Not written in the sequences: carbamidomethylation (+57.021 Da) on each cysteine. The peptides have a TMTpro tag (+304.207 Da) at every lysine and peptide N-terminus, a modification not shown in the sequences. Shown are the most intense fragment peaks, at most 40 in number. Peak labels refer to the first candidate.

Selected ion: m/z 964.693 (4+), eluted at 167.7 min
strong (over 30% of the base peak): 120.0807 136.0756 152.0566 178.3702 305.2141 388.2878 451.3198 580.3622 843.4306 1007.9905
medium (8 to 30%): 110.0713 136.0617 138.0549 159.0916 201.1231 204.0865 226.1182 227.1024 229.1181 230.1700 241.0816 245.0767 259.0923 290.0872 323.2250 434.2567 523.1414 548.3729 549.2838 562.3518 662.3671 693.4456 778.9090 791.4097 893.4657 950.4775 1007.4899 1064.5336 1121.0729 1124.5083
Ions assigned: 451.32 -> y1; 580.36 -> y2; 693.45 -> y3; 434.26 -> b1; 549.28 -> b2; 662.37 -> b3; 791.41 -> b4; 1124.51 -> b7; 778.91 -> b8^2; 843.43 -> b9^2; 950.48 -> b11^2; 1007.99 -> b12^2; 1064.53 -> b13^2; 1121.07 -> b14^2; 562.35 -> y2-H2O; 201.12 -> int(DL-CO); 229.12 -> int(DL); 305.21 -> cleaved tag
Top candidate: EDLESMDKEVDDILGEGS(+79.97)DDS(+79.97)DIEK
Estimated probability: 0.99
Backbone bonds with an ion: 14 of 24
Taxon: Mus musculus
Precursor neutral mass: 3854.743 Da
Order not shown by the fragments: S5-D7, V10-D11, G15-D22

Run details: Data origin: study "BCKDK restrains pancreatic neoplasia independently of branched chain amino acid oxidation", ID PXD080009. Species: Mus musculus. Sample conditions: material: pancreas tissue; extract: phosphopeptide enrichment (Fe-NTA). enzyme=trypsin. Spectra were recorded on Orbitrap Fusion Lumos using HCD fragmentation.